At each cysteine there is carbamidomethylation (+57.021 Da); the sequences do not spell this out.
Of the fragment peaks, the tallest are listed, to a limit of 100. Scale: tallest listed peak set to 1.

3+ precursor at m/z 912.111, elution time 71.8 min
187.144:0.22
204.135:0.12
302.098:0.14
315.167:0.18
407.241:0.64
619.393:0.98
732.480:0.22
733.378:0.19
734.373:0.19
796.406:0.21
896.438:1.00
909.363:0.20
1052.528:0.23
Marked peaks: 204.135 -> y2 | 733.378 -> y7 | 896.438 -> y8 | 1052.528 -> y10 | 407.241 -> b3 | 619.393 -> b5 | 732.480 -> b6 | 315.167 -> y3-H2O | 302.098 -> internal DEG
Top hit: [Formyl]-KHILVINDSQFDDEGVYTAEVEGK - 0.25; or K[Formyl]HILVINDSQFDDEGVYTAEVEGK - 0.15
Neutral mass: 2733.311 Da

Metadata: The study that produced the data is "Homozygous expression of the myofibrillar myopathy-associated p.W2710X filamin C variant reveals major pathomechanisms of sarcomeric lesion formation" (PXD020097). Sample species: Mus musculus. Sample conditions: material: soleus muscle fiber sarcoplasm, laser-microdissected; extract: tryptic digest. The peptides come from proteins digested with trypsin. Data acquired on Q Exactive.